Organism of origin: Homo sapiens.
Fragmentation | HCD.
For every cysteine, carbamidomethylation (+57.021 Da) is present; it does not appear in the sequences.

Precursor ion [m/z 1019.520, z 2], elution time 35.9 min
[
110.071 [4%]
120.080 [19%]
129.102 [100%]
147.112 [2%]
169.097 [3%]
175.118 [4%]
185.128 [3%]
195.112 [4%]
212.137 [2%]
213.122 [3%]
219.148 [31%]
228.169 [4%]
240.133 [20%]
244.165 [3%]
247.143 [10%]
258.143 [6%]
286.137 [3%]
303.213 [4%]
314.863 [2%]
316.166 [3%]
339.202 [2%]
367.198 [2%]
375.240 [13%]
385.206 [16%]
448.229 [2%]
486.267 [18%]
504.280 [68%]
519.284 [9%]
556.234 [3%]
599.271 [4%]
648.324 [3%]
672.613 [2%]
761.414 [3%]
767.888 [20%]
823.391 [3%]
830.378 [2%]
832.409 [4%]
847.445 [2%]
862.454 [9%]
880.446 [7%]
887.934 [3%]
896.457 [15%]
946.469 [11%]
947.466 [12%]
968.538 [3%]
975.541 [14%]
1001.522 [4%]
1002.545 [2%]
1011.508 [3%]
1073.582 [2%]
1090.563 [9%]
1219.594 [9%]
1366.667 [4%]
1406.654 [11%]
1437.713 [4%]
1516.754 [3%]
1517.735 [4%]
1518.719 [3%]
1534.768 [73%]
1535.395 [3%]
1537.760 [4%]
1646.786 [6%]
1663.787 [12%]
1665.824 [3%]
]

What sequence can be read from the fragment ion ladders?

Neutral precursor mass: 2037.025 Da, from m/z 1019.520 at charge 2+.

From a start of water plus a proton (19.018), the y ions read from the C-terminal end:
y1 147.112: +128.094 = K
y2 303.213: +156.101 = R
y4 519.284: +216.071 = a gap, perhaps D + T, or E + S
y5 648.324: +129.040 = E
y6 761.414: +113.090 = L/I
y7 862.454: +101.040 = T
y8 975.541: +113.087 = L/I
y9 1090.563: +115.022 = D
y10 1219.594: +129.031 = E
y11 1366.667: +147.073 = F
y12 1437.713: +71.046 = A
y13 1534.768: +97.055 = P
Interval from the last y ion to the full peptide (MH+): 503.26 = a gap, not read here

Reading the b ions from the N-terminus, with a proton (1.007) as the start:
b2 247.143: +246.136 = a gap, perhaps F + V
b3 375.240: +128.097 = K
b4 504.280: +129.040 = E

Combined: {246.136}KEPAFEDLTLE{216.071}RK. These steps give only the mass of each gap. Any L could be I.

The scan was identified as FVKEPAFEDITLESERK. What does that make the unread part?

- FV: calculated 246.137, observed 246.136
- SE: calculated 216.075, observed 216.071
Total: 2037.042 Da calculated, 2037.025 Da from the precursor.

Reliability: 90%
Annotated peaks: 120.080 (imm. F) | 129.102 (y1-H2O) | 147.112 (y1) | 169.097 (internal PA) | 219.148 (a2) | 228.169 (internal VK) | 240.133 (internal KE-H2O) | 247.143 (b2) | 258.143 (internal KE) | 303.213 (y2) | 316.166 (internal PAF) | 375.240 (b3) | 486.267 (b4-H2O) | 504.280 (b4) | 519.284 (y4) | 648.324 (y5) | 761.414 (y6) | 767.888 (y13++) | 823.391 (y14-H2O++) | 832.409 (y14++) | 862.454 (y7) | 887.934 (y15-NH3++) | 896.457 (y15++) | 946.469 (b16++) | 975.541 (y8) | 1090.563 (y9) | 1219.594 (y10) | 1366.667 (y11) | 1437.713 (y12) | 1516.754 (y13-H2O) | 1517.735 (y13-NH3) | 1534.768 (y13) | 1646.786 (y14-NH3) | 1663.787 (y14)